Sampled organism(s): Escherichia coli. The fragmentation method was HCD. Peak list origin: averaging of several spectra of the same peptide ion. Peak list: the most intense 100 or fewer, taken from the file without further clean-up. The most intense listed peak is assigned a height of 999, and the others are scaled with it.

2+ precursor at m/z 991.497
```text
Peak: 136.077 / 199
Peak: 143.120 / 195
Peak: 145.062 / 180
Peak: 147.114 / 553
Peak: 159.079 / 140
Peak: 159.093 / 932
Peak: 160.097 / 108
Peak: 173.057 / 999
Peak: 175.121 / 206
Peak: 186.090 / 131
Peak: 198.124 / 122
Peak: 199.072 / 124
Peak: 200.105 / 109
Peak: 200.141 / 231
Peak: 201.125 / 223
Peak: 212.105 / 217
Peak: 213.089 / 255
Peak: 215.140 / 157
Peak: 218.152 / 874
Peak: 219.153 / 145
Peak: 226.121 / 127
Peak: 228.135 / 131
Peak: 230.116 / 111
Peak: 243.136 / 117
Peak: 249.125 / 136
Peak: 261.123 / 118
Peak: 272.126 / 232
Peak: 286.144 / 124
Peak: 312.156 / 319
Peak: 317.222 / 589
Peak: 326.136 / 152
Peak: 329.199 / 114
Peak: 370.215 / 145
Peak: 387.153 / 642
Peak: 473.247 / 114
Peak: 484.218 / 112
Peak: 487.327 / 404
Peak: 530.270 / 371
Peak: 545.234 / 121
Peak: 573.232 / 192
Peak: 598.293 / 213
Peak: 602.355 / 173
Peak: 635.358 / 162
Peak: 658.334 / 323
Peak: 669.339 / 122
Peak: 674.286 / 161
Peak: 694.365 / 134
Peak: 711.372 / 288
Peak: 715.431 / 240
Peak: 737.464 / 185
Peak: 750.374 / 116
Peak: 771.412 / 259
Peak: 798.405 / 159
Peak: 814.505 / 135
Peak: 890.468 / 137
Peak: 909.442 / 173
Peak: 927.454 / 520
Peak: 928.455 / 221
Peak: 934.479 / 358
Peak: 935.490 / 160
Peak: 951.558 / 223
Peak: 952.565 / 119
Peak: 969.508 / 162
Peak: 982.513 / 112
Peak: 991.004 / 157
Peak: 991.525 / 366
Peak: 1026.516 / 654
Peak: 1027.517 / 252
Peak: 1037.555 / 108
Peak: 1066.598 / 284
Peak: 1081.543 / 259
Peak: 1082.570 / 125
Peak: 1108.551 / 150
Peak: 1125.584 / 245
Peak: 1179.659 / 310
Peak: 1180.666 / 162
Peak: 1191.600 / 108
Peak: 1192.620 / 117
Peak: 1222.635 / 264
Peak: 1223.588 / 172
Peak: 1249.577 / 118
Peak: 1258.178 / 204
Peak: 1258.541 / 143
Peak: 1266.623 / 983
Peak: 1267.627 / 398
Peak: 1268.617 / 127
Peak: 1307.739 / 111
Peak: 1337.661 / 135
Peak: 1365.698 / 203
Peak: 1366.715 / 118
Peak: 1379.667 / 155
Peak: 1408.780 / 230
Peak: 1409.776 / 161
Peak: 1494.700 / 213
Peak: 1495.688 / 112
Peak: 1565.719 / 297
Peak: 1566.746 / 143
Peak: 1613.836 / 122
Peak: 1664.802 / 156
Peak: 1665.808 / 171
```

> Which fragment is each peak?
147.114 (y1); 159.093 (immonium W); 160.097 (immonium W isotope); 200.141 (y2-H2O); 201.125 (a2); 218.152 (y2); 219.153 (y2 isotope); 286.144 (internal DAV); 317.222 (y3); 326.136 (b3-H2O); 487.327 (y5); 602.355 (y6); 715.431 (y7); 814.505 (y8); 909.442 (b16-H2O++); 951.558 (y9); 952.565 (y9 isotope); 982.513 (p-H2O++); 1066.598 (y10); 1179.659 (y11); 1180.666 (y11 isotope); 1249.577 (b10-H2O); 1307.739 (y12); 1408.780 (y13); 1409.776 (y13 isotope); 1566.746 (b13)

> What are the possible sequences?
EVDW[Carboxy]TQLDHVIDAVVAK, near certain

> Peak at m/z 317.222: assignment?
The signal at m/z 317.222 corresponds to y3, namely the last 3 residues (VAK), charge 1+.

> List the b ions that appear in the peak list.
b13.